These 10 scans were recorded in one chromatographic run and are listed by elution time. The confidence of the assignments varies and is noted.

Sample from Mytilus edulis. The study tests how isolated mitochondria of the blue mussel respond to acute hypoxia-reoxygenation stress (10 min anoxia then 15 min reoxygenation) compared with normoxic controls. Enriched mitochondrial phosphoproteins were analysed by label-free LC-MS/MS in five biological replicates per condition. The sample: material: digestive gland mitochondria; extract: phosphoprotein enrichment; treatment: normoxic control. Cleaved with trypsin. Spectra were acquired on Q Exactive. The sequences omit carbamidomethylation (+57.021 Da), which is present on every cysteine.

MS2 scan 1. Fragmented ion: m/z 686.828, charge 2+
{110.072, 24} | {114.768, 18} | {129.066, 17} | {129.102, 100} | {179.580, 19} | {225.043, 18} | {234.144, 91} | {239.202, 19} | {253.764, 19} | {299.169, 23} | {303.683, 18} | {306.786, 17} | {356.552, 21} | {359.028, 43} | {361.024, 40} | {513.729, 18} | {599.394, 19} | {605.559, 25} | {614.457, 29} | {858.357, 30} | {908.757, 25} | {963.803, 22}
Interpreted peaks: 234.144 is y2 +SK, 858.357 is y7, 129.102 is y1-H2O, 110.072 is imm H
Matches:
1) KVTWHEDQDSK (about even, 60%)

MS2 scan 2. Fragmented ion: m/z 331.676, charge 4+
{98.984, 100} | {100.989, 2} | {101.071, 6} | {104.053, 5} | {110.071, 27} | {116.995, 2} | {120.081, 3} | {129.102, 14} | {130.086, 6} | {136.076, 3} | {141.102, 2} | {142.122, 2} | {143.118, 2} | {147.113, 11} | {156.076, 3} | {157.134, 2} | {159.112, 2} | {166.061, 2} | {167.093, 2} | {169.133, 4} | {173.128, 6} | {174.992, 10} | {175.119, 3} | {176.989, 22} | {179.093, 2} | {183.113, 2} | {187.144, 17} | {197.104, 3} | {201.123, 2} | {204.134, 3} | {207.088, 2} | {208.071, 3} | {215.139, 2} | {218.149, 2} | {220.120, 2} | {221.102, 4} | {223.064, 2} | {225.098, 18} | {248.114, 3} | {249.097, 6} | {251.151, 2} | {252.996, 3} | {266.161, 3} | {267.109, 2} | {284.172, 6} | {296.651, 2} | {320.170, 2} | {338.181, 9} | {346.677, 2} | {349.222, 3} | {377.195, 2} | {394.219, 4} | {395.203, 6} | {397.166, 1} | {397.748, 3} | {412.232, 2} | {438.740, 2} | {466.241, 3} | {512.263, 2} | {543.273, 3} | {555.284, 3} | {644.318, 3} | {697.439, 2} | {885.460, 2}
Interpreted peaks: 147.113 is y1 +K, 284.172 is y2 +H, 412.232 is y3 +Q, 543.273 is y4 +M, 644.318 is y5 +T, 885.460 is y7 +LQ, 555.284 is y9²⁺ +SH, 215.139 is b2 +TL, 220.120 is b4²⁺ +SH, 129.102 is y1-H2O, 130.086 is y1-NH3, 266.161 is y2-H2O, 394.219 is y3-H2O, 395.203 is y3-NH3, 187.144 is a2, 320.170 is int(LSH-H2O), 338.181 is int(LSH), 397.166 is int(MQH), 466.241 is int(SHLQ), 101.071 is imm Q, 104.053 is imm M, 110.071 is imm H
Matches:
1) TLSHLQTMQHK (almost certain, 99%)
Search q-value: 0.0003

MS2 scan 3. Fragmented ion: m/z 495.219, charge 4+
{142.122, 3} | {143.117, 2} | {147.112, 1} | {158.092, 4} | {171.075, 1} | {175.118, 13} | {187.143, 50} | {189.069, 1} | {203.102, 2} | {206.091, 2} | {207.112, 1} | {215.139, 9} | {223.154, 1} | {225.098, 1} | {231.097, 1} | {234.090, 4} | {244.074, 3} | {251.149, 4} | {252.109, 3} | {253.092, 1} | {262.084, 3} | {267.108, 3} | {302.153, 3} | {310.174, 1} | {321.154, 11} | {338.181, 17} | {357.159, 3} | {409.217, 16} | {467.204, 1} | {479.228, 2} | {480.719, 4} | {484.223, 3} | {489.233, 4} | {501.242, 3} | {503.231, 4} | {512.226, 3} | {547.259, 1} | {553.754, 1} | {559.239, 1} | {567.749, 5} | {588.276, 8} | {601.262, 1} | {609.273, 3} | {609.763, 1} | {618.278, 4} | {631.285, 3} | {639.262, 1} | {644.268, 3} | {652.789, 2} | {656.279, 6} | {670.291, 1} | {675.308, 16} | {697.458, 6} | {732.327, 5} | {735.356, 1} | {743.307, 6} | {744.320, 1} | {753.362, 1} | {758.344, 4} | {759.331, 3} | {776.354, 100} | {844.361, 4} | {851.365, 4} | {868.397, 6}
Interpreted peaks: 175.118 is y1 +R, 338.181 is y2 +Y, 409.217 is y3 +A, 656.279 is y5 +CS, 743.307 is y6 +S, 844.361 is y7 +T, 262.084 is b2 +CT, 512.226 is b4 +IH, 753.362 is b6 +LQ, 868.397 is b7 +D, 503.231 is b8²⁺ +H, 567.749 is b9²⁺ +E, 618.278 is b10²⁺ +T, 158.092 is y1-NH3, 321.154 is y2-NH3, 479.228 is y4-NH3, 244.074 is b2-H2O, 357.159 is b3-H2O, 735.356 is b6-H2O, 851.365 is b7-NH3, 559.239 is b9-NH3²⁺, 609.273 is b10-H2O²⁺, 609.763 is b10-NH3²⁺, 652.789 is b11-H2O²⁺, 234.090 is a2
Matches:
1) CTIHLQDHETSCSAYR (almost certain, 99%)
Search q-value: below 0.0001
Protein: Microtubule-associated protein futsch,Electromotor neuron-associated protein 2 (MEDL_48354, A0A8S3TQ29)
Probably mixed in: TITSSYYR [z=2] - 215.139 is b2, 501.242 is y3, 588.276 is y4, 675.308 is y5, 776.354 is y6

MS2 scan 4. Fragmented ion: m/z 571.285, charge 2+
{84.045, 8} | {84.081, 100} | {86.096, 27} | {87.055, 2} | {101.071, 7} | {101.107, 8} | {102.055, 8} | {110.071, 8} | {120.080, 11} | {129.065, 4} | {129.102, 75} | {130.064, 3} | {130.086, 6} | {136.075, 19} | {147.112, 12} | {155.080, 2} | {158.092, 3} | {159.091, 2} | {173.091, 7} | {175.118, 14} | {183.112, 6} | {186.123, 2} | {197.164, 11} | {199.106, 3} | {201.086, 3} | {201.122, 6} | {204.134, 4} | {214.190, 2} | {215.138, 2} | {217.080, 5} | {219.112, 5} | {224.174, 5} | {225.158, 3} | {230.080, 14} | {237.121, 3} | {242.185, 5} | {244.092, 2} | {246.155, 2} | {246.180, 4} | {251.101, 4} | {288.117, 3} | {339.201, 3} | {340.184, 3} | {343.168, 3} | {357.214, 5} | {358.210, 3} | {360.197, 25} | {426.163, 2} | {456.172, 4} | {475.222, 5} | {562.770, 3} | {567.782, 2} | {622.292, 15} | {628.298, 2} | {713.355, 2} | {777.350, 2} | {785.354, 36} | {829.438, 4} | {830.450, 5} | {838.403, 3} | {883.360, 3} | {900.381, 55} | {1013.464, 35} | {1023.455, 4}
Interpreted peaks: 175.118 is y1 +R, 246.155 is y2 +A, 360.197 is y3 +N, 475.222 is y4 +D, 622.292 is y5 +F, 785.354 is y6 +Y, 900.381 is y7 +D, 1013.464 is y8 +L, 242.185 is b2 +KL, 357.214 is b3 +D, 158.092 is y1-NH3, 343.168 is y3-NH3, 883.360 is y7-NH3, 224.174 is b2-H2O, 225.158 is b2-NH3, 339.201 is b3-H2O, 340.184 is b3-NH3, 101.107 is a1, 214.190 is a2, 562.770 is precursor-NH3²⁺, 426.163 is int(DYF), 84.081 is imm K-NH3, 86.096 is imm L/I, 87.055 is imm N, 120.080 is imm F, 136.075 is imm Y
Matches:
1) KLDYFDNAR (almost certain, 99%)
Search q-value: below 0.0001
Protein: AMPH (MEDL_17398, A0A8S3R7Y7)

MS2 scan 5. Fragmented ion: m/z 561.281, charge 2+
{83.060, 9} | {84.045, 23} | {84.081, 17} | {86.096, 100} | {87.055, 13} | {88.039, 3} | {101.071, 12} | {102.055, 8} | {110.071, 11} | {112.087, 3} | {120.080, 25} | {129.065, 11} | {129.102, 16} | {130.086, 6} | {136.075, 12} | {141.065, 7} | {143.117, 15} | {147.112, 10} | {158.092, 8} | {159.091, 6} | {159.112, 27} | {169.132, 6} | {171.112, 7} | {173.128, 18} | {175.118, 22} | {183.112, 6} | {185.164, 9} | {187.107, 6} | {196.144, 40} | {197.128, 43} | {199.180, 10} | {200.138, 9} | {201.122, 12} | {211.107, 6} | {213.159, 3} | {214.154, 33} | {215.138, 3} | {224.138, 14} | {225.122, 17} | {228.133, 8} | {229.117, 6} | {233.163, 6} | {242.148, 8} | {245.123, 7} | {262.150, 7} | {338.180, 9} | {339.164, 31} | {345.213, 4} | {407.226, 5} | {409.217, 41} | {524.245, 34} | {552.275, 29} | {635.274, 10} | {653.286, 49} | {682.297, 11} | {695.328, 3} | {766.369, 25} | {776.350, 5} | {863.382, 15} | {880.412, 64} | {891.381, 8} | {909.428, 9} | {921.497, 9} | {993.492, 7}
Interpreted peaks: 175.118 is y1 +R, 262.150 is y2 +S, 409.217 is y3 +F, 524.245 is y4 +D, 653.286 is y5 +E, 766.369 is y6 +L, 880.412 is y7 +N, 993.492 is y8 +L, 242.148 is b2 +QL, 158.092 is y1-NH3, 245.123 is y2-NH3, 635.274 is y5-H2O, 863.382 is y7-NH3, 224.138 is b2-H2O, 225.122 is b2-NH3, 338.180 is b3-H2O, 339.164 is b3-NH3, 695.328 is b6-H2O, 101.071 is a1, 214.154 is a2, 552.275 is precursor-H2O²⁺, 200.138 is int(LN-CO), 228.133 is int(LN), 84.045 is imm E-H2O, 86.096 is imm L/I, 87.055 is imm N, 88.039 is imm D, 102.055 is imm E, 112.087 is imm R-NH3, 120.080 is imm F
Matches:
1) QLNLEDFSR (almost certain, 99%)
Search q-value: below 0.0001
Protein: Uncharacterized protein (MEDL_18128, A0A8S3RA81)

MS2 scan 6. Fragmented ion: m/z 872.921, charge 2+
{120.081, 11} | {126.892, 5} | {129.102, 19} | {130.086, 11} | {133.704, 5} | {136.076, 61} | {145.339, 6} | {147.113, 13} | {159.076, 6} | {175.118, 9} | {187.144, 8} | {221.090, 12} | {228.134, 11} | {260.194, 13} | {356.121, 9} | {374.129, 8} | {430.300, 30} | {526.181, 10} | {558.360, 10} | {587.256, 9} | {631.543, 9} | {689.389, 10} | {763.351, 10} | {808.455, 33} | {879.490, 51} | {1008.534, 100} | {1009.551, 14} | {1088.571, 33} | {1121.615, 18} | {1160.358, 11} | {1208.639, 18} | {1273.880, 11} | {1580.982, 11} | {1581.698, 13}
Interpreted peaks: 147.113 is y1 +K, 260.194 is y2 +I, 430.300 is y4 +GI, 558.360 is y5 +Q, 808.455 is y7 +SY, 879.490 is y8 +A, 1008.534 is y9 +E, 1121.615 is y10 +I, 1208.639 is y11 +S, 221.090 is b2 +YG, 129.102 is y1-H2O, 130.086 is y1-NH3, 1581.698 is b16-NH3, 159.076 is int(AS), 136.076 is imm Y
Matches:
1) YGGGSDSIEASYQGIIK (almost certain, 99%)
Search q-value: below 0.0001
Protein: Uncharacterized protein (MEDL_51380, A0A8S3UDI1)

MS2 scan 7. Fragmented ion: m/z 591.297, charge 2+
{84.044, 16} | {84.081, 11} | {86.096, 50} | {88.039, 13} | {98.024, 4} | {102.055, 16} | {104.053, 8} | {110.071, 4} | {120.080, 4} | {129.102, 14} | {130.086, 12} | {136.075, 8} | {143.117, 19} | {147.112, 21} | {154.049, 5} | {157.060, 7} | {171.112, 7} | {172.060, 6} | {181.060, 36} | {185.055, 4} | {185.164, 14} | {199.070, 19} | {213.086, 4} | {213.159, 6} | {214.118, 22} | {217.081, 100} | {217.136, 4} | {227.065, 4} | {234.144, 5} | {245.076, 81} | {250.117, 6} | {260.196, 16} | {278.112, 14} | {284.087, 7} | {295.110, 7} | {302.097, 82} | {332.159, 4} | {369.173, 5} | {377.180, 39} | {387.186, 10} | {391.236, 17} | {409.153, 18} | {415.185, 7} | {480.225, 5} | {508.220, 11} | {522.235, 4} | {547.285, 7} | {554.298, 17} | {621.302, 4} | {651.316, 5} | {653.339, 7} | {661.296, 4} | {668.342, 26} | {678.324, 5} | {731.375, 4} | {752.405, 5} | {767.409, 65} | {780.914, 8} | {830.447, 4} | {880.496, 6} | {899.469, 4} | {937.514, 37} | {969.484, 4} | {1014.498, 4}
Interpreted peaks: 147.112 is y1 +K, 260.196 is y2 +I, 391.236 is y3 +M, 554.298 is y4 +Y, 668.342 is y5 +N, 767.409 is y6 +V, 880.496 is y7 +I, 937.514 is y8 +G, 245.076 is b2 +DE, 302.097 is b3 +G, 415.185 is b4 +I, 129.102 is y1-H2O, 130.086 is y1-NH3, 651.316 is y5-NH3, 227.065 is b2-H2O, 284.087 is b3-H2O, 88.039 is a1, 217.081 is a2, 387.186 is a4, 143.117 is int(GI-CO), 171.112 is int(GI), 185.164 is int(IV-CO), 213.159 is int(IV), 214.118 is int(VN), 250.117 is int(NY-CO), 278.112 is int(NY), 295.110 is int(YM), 377.180 is int(VNY), 409.153 is int(NYM), 508.220 is int(VNYM), 522.235 is int(NYMI), 84.044 is imm E-H2O, 84.081 is imm K-NH3, 86.096 is imm L/I, 102.055 is imm E, 104.053 is imm M, 136.075 is imm Y
Matches:
1) DEGIVNYMIK (almost certain, 99%)
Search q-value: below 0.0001
Protein: Protein disulfide-isomerase (MEDL_18638, A0A8S3RB33)
Probably mixed in: APDFVFYAPR [z=2] - 653.339 is y5, 752.405 is y6, 899.469 is y7, 1014.498 is y8

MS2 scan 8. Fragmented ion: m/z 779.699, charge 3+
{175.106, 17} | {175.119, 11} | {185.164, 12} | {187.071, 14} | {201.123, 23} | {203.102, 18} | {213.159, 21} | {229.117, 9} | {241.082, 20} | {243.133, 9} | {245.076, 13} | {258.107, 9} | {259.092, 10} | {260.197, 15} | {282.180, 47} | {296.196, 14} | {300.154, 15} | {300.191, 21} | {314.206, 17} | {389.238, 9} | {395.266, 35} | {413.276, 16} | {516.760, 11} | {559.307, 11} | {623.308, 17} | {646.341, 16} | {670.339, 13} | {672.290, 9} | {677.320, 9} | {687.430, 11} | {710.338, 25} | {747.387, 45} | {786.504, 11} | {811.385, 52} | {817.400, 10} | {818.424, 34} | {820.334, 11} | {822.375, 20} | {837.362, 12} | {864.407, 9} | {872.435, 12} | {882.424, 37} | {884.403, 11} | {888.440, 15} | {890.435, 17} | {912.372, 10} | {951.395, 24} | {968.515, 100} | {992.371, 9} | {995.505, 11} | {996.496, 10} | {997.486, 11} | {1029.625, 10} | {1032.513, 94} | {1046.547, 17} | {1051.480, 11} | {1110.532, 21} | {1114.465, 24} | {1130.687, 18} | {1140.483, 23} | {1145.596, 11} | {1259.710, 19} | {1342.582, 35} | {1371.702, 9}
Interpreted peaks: 389.238 is y3 +LEK, 623.308 is y5 +SM[Oxidation], 710.338 is y6 +S, 811.385 is y7 +T, 882.424 is y8 +A, 995.505 is y9 +L, 1110.532 is y10 +D, 888.440 is y15²⁺, 203.102 is b2 +TT, 837.362 is b7, 951.395 is b8 +N, 1114.465 is b9 +Y, 1342.582 is b11 +LD, 559.307 is y5-CH4SO, 646.341 is y6-CH4SO, 747.387 is y7-CH4SO, 818.424 is y8-CH4SO, 864.407 is y8-H2O, 820.334 is b7-NH3, 175.106 is a2, 300.154 is int(DLA)
Matches:
1) TTDEDKFNYLDLATSSM[Oxidation]LEK (almost certain, 99%)
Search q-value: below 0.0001
Protein: Eukaryotic translation initiation factor 3 subunit H (MEDL_46888, A0A8S3TZM4)

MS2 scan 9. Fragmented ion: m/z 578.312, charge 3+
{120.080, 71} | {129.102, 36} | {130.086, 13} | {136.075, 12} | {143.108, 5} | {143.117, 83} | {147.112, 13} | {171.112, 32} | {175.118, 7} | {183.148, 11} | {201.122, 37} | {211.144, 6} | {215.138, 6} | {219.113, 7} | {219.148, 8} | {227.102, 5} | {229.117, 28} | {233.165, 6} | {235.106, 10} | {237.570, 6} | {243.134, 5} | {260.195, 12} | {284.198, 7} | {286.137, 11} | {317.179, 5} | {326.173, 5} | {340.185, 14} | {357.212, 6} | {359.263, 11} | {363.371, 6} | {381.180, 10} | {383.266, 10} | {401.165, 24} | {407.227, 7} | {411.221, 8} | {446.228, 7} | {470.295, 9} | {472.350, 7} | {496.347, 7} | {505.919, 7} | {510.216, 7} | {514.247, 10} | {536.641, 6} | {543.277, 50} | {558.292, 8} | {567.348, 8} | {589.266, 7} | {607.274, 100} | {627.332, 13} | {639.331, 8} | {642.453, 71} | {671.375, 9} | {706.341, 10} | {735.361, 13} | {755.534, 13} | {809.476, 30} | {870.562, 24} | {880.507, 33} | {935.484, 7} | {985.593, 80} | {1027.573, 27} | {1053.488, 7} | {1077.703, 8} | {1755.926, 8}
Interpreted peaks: 147.112 is y1 +K, 381.180 is y3 +M[Oxidation]S, 510.216 is y4 +E, 607.274 is y5 +P, 706.341 is y6 +V, 1053.488 is y9 +EAF, 357.212 is b3 +KID, 470.295 is b4 +L, 567.348 is b5 +P, 809.476 is b7 +IE, 880.507 is b8 +A, 1027.573 is b9 +F, 129.102 is y1-H2O, 130.086 is y1-NH3, 317.179 is y3-CH4SO, 543.277 is y5-CH4SO, 589.266 is y5-H2O, 340.185 is b3-NH3, 411.221 is int(PIEA), 558.292 is int(PIEAF), 120.080 is imm F
Matches:
1) KIDLPIEAFVPEM[Oxidation]SK (almost certain, 99%)
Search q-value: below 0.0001

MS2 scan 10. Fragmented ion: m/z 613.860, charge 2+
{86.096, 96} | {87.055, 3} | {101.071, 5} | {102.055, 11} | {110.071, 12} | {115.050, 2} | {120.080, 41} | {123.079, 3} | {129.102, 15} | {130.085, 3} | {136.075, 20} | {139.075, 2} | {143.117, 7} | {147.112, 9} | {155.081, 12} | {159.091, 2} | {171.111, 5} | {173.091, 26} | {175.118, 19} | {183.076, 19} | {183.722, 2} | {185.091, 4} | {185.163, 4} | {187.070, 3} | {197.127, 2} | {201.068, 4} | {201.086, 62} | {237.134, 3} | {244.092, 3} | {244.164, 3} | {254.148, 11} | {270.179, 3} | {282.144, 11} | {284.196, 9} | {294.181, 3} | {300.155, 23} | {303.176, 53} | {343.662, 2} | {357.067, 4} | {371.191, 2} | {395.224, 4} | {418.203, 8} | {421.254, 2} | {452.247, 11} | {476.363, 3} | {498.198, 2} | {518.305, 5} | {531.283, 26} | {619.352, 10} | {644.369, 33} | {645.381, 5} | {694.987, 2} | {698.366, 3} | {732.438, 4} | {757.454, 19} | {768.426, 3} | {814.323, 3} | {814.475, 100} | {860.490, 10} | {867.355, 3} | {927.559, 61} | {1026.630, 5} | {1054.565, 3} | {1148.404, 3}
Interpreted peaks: 175.118 is y1 +R, 303.176 is y3 +GA, 418.203 is y4 +D, 531.283 is y5 +L, 644.369 is y6 +L, 757.454 is y7 +L, 814.475 is y8 +G, 927.559 is y9 +L, 1026.630 is y10 +V, 201.086 is b2 +EA, 300.155 is b3 +V, 183.076 is b2-H2O, 282.144 is b3-H2O, 395.224 is b4-H2O, 452.247 is b5-H2O, 102.055 is a1, 173.091 is a2, 143.117 is int(AV-CO), 171.111 is int(AV), 244.092 is int(DGA), 270.179 is int(VLG), 284.196 is int(AVL), 86.096 is imm L/I
Matches:
1) EAVLGLLLDGAR (almost certain, 99%)
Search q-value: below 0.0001
Protein: HECT-type E3 ubiquitin transferase (MEDL_43243, A0A8S3TA28)